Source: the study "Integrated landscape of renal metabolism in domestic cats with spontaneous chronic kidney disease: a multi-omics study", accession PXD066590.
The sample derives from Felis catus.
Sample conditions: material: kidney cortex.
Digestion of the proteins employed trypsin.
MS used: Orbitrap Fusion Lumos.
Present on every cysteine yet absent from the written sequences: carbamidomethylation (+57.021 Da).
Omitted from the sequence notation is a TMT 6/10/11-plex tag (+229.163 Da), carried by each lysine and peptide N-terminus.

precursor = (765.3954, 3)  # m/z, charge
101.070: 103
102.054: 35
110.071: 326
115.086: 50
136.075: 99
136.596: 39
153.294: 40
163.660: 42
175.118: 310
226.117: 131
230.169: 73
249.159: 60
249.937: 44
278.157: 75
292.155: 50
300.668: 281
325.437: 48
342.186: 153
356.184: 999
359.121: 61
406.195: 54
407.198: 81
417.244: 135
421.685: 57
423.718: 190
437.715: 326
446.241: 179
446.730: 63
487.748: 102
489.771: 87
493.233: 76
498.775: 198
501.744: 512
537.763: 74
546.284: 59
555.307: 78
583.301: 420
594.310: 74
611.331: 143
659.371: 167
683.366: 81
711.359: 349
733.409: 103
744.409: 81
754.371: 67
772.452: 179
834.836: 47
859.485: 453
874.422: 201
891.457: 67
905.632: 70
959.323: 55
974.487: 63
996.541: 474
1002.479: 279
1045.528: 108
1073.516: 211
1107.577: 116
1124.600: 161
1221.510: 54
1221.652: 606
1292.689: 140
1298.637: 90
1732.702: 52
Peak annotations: 175.12 (y1), 417.24 (y3), 546.28 (y4), 659.37 (y5), 772.45 (y6), 859.49 (y7), 996.54 (y8), 498.78 (y8²⁺), 1124.60 (y9), 1221.65 (y10), 611.33 (y10²⁺), 1292.69 (y11), 446.24 (b2), 583.30 (b3), 292.16 (b3²⁺), 711.36 (b4), 356.18 (b4²⁺), 874.42 (b5), 437.72 (b5²⁺), 1002.48 (b6), 501.74 (b6²⁺), 1073.52 (b7), 1298.64 (b9), 489.77 (y8-H2O²⁺), 1107.58 (y9-NH3), 493.23 (b6-NH3²⁺), 555.31 (a3), 683.37 (a4), 974.49 (a6), 1045.53 (a7), 226.12 (int(PQ)), 101.07 (imm(Q)), 102.05 (imm(E)), 110.07 (imm(H)), 136.08 (imm(Y)), 230.17 (intact tag)
Matches:
1. SEHQYQAPQHSLLELER (confidence 99%)
Chemical formula: C97[13C]4H157N28[15N]O32
Precursor error: -0.4 ppm
Explained intensity: 79%
Backbone bonds with an ion: 14 of 16
Taxon: Felis catus
Neutral mass: 2293.164 Da
Residues whose order the peaks leave open: S1-E2, L15-E16